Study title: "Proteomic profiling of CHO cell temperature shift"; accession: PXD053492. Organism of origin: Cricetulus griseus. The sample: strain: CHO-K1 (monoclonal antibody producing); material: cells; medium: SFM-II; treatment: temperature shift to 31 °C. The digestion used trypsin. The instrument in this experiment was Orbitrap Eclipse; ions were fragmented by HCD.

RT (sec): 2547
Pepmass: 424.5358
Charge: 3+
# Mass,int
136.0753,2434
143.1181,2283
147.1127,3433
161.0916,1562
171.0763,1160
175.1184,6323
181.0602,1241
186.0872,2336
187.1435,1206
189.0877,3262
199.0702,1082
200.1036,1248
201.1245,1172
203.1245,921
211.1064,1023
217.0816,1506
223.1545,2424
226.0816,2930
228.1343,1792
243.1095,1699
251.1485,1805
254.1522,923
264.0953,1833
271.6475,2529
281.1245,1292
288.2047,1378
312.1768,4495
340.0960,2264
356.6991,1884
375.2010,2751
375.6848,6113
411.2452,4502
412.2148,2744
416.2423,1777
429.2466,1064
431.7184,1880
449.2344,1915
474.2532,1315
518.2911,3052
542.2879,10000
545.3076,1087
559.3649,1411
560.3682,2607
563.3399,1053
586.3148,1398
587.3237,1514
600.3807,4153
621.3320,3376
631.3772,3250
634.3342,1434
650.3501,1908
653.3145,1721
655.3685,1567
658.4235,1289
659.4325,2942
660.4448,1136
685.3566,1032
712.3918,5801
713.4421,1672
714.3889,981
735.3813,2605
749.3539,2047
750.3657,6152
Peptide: ENMGQGIMVHR 0.99
Mods: none; Molecular formula: C51H86N18O16S2; Calculated mass: 1270.5911 Da; Precursor error: -4.3 ppm; Neutral mass: 1270.586 Da
Assignments:
  542.2879 y4+
  175.1184 y1+
  712.3918 y6+
  411.2452 y3+
  312.1768 y2+
  226.0816 b2-H2O+
  412.2148 y7-NH3++
  271.6475 y4++
  449.2344 y8++
  356.6991 y6++
  243.1095 internal-GQG
  655.3685 y5+